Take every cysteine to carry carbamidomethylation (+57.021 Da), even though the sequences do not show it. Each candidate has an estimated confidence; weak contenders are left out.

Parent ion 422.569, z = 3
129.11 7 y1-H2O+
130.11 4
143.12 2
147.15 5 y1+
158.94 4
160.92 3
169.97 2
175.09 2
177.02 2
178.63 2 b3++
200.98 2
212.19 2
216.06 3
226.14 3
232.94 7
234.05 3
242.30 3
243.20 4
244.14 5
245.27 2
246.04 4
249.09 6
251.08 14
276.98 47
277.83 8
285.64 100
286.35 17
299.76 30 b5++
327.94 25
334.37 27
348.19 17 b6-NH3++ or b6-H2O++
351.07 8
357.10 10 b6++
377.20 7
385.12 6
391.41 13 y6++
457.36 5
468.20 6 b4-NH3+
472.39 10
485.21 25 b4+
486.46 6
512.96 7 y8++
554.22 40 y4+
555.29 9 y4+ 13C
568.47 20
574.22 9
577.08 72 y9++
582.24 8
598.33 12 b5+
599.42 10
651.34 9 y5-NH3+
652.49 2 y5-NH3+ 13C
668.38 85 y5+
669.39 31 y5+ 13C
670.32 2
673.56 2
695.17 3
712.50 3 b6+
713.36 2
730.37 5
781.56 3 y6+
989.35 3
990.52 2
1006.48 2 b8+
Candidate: IKNEINMYIK (high, 99%)
Monoisotopic mass: 1264.6849 Da
Bond coverage: 8 of 9
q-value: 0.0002
From protein: DNA integrity scanning protein DisA (disA, P37573)
Location: 204-213
Organism: Bacillus subtilis
Precursor neutral mass: 1264.685 Da
Order taken from the database: M7-Y8

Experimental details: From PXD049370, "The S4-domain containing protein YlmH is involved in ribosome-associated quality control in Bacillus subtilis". The material is from Bacillus subtilis subsp. subtilis str. 168. Conditions of this sample: strain: 168; material: cells; medium: LB; extract: anti-FLAG affinity pull-down, in-gel tryptic digest. Protein cleavage by trypsin. MS used: Q Exactive Plus. Fragment m/z values are accurate only to about 0.5.